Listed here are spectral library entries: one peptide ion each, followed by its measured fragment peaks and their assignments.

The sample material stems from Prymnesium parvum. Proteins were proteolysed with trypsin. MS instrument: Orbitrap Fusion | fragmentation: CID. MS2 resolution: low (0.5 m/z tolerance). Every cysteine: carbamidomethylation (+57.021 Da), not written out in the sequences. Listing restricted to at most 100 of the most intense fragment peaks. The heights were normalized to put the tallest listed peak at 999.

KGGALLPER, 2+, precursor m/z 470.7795
171.13 138
175.08 234 y1
185.09 71
186.12 85 b2
187.09 42
199.17 197
200.21 52
226.12 51 b3-NH3
227.17 163
229.12 63
237.12 97
243.11 43 b3
245.08 42
246.03 42
270.17 232
271.07 128
297.12 106
300.24 98
300.80 48
304.25 41 y2
314.26 105 b4
326.19 60
335.57 45
336.21 60
368.14 57
369.27 91
370.21 47
371.23 78
371.68 249
372.21 106
384.20 140 y3-NH3
387.35 105
388.58 44
392.25 296
392.71 85
398.11 45
401.27 479 y3
402.09 49 y3 M+1
406.89 55
410.30 123 b5-NH3
411.16 58
413.91 48
421.73 68
426.56 43
427.24 92 b5
432.19 42
443.23 90
449.33 59
452.80 42
453.24 400
453.68 93
454.32 125
456.08 74
459.47 83
461.79 311 parent-H2O++
462.29 836
462.77 249
464.67 135
465.14 114
483.20 50
495.40 55
500.24 61
512.58 44
514.32 219 y4
515.23 101 y4 M+1
523.33 65 b6-NH3
540.42 203 b6
541.26 59 b6 M+1
543.26 60
587.25 73
599.31 225
600.43 120
619.83 43
627.53 217 y5
628.22 189
628.57 126
628.92 150
629.39 85
648.93 48
657.35 259
657.84 145
670.45 98
671.37 312
672.19 41
674.29 50
698.45 51 y6
699.38 42
732.49 41
741.40 70
742.35 193
755.51 154 y7
756.43 140
766.39 158
767.01 49
767.58 93
783.33 110
783.65 116
784.33 72
812.57 999 y8
813.45 453 y8 M+1
Confidence in the match: firm

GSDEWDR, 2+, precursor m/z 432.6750
129.12 72
130.10 40
145.04 103 b2
147.07 33
155.08 26
157.09 34 y1-H2O
158.21 26
169.08 26
175.16 156 y1
180.19 79
183.12 24
185.11 54
186.12 25
187.13 194
189.15 31
200.13 290
201.16 29
203.18 36
213.14 32
215.22 79
216.22 50
217.07 82
219.09 36
227.29 26
228.13 211
240.17 25
242.06 119 b3-H2O
244.11 26
245.10 74
260.07 41 b3
261.06 76
272.12 31 y2-H2O
276.18 53
290.13 97 y2
293.19 35
300.22 33
303.44 24
317.13 58
318.81 28
340.22 69
340.73 65
356.24 108
360.64 78
361.10 42
370.18 35
371.00 38
375.66 42
376.23 28
380.24 33
387.03 25
389.18 141 b4
396.55 28
397.16 52
398.14 36
400.69 45
402.26 44
404.10 32
407.11 48
410.71 38
414.39 339
415.21 155
415.95 26
423.18 363
423.72 999 parent-H2O++
426.31 98
457.25 51
476.26 358 y3
493.72 26
508.29 206
509.10 32
509.41 45
533.31 118
541.78 53
542.29 42
547.32 41
570.19 23
575.18 45 b5
577.89 42
586.41 23
587.11 30
604.37 122
605.28 146 y4
605.81 24
622.24 23
636.30 482
637.38 140
648.38 240
649.32 326
650.26 102
652.32 38
660.21 24
679.49 33
690.15 24 b6
690.47 35
718.39 25
720.28 330 y5
735.41 40
751.33 35
759.42 34
760.26 33
Confidence in the match: firm

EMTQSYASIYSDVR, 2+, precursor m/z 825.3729
274.37 138
344.06 126 b3-H2O
379.46 249
456.25 148
472.18 284 b4-H2O
476.23 316 y4
559.30 133 b5-H2O
577.14 165 b5
596.45 150
596.79 127
602.39 146
605.35 228
622.89 207
623.48 218
635.88 157
636.37 200
639.33 999 y5
641.20 117
641.71 161
646.81 315
647.28 152
649.38 134
651.14 173
662.36 144
679.31 141
681.55 146
685.31 127
687.30 138
695.36 129 y12++
703.35 146
703.91 123
704.24 268
704.57 120
704.95 121
721.95 137
724.87 533
725.31 229
727.35 121
749.12 195
751.38 279
752.49 340 y6
756.34 124
757.43 153
759.36 117
767.36 132
774.31 127
775.40 161
792.18 203
793.09 202
793.46 206
803.33 309
804.51 227
806.80 157
807.43 753
808.42 134
809.45 122
815.91 756 parent-H2O++
816.42 655
816.87 143
839.28 401 y7
839.61 213
862.32 134
874.37 151
875.63 199
880.33 173 b8-H2O
882.48 131
884.10 194
904.42 192
910.45 631 y8
933.35 164
946.47 187
961.50 169
969.51 292
975.12 125
975.52 184
993.33 152
1026.34 297
1026.65 301
1027.60 140
1033.41 280
1034.52 167
1047.93 119
1073.56 429 y9
1097.61 327
1098.43 203
1134.60 391
1135.58 125
1156.43 137 b10-H2O
1160.66 403 y10
1174.50 167 b10
1177.59 200
1184.45 271
1191.59 138
1193.50 171
1270.44 133
1288.72 119 y11
1304.69 131
1389.60 130 y12
1449.67 117
1502.87 117
Confidence in the match: firm